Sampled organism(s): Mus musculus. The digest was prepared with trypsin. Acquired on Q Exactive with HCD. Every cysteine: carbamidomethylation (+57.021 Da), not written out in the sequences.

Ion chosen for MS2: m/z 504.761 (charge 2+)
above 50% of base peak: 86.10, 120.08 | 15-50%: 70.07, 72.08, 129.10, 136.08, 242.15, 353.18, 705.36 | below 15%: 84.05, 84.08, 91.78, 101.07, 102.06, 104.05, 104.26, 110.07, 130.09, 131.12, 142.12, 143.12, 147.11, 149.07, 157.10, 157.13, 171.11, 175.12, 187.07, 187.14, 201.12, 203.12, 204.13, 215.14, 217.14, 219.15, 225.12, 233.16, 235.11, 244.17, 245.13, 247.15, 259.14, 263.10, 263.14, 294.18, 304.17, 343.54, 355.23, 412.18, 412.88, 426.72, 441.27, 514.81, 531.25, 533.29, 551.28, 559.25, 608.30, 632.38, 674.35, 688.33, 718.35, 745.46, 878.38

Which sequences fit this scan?
GVFPGEQFK
Certainty: 0.99
Alternative assignments: none close

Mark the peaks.
* 147.11 = y1
* 294.18 = y2
* 551.28 = y4
* 608.30 = y5
* 705.36 = y6
* 353.18 = y6(2+)
* 426.72 = y7(2+)
* 157.10 = b2
* 304.17 = b3
* 130.09 = y1-NH3
* 688.33 = y6-NH3
* 129.10 = a2
* 187.07 = GE internal
* 217.14 = FP-CO internal
* 245.13 = FP internal
* 412.18 = PGEQ internal
* 559.25 = PGEQF internal
* 70.07 = Imm-P
* 72.08 = Imm-V
* 84.05 = Imm-E-H2O
* 84.08 = Imm-K-NH3
* 101.07 = Imm-Q
* 102.06 = Imm-E
* 120.08 = Imm-F